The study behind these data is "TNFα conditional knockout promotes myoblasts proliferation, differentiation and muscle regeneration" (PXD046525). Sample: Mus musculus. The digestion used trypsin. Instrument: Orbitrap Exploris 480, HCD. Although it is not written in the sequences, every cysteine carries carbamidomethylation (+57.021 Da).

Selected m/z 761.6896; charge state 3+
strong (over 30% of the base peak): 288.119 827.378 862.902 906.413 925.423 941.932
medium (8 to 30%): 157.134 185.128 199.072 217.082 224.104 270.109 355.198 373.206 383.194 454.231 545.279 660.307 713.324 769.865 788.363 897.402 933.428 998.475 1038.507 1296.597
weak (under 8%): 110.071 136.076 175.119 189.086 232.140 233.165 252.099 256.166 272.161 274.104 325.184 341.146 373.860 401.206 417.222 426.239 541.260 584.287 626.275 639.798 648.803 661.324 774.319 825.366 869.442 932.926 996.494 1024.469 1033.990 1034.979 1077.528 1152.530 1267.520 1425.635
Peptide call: ESALASADLEEELHQDQGQGR
Confidence: 99%
Modified residues: none | Mass error: +2.6 ppm | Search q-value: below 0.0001 | Order taken from the database: E1-S2, G18-Q19
Peaks accounted for: 175.12 y(1), 232.14 y(2), 417.22 y(4), 545.28 y(5), 660.31 y(6), 788.36 y(7), 925.42 y(8), 1038.51 y(9), 584.29 y(10)++, 1296.60 y(11), 648.80 y(11)++, 1425.64 y(12), 713.32 y(12)++, 769.87 y(13)++, 827.38 y(14)++, 862.90 y(15)++, 906.41 y(16)++, 941.93 y(17)++, 998.48 y(18)++, 1033.99 y(19)++, 217.08 b(2), 288.12 b(3), 401.21 b(4), 639.80 y(11)-H2O++, 897.40 y(16)-H2O++, 932.93 y(17)-H2O++, 933.43 y(17)-NH3++, 199.07 b(2)-H2O, 270.11 b(3)-H2O, 383.19 b(4)-H2O, 454.23 b(5)-H2O, 541.26 b(6)-H2O, 189.09 a(2), 373.21 a(4), 157.13 internal AL-CO, 185.13 internal AL, 256.17 internal ALA, 272.16 internal SAL, 274.10 internal SAD, 110.07 imm(H)